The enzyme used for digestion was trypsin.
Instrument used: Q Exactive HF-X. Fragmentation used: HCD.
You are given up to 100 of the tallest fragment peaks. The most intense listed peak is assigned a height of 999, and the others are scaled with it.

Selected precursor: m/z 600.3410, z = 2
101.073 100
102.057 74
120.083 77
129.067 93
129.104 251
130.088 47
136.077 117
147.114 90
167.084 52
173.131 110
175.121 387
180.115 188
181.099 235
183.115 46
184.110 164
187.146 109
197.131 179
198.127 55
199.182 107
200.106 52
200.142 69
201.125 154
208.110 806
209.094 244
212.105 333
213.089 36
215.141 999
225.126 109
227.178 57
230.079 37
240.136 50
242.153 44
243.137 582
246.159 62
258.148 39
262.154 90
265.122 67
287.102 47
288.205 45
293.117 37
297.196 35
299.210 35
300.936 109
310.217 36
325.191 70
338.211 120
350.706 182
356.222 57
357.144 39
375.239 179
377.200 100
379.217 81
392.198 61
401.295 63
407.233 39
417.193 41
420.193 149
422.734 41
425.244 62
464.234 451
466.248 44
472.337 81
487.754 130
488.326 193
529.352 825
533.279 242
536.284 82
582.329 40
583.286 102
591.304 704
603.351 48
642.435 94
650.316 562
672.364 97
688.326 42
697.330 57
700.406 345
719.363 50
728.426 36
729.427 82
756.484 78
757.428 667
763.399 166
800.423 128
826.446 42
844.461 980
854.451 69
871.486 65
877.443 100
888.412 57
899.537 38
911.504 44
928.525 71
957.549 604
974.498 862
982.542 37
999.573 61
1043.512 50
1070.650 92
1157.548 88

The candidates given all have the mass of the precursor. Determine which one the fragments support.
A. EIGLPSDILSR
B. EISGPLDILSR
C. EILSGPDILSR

Selected: C, EILSGPDILSR.

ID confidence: very strong, 99%
Peak assignments: y1 (175.12); y2 (262.15); y3 (375.24); y4 (488.33); y5 (603.35); y6 (700.41); y6^2 (350.71); y7 (757.43); y7^2 (379.22); y8 (844.46); y8^2 (422.73); y9 (957.55); b2 (243.14); b3 (356.22); y8-18 (826.45); b2-18 (225.13); b3-18 (338.21); b4-18 (425.24); a1 (102.06); a2 (215.14); internal-LSG-18 (240.14); internal-LSG (258.15); internal-SGPD (357.14)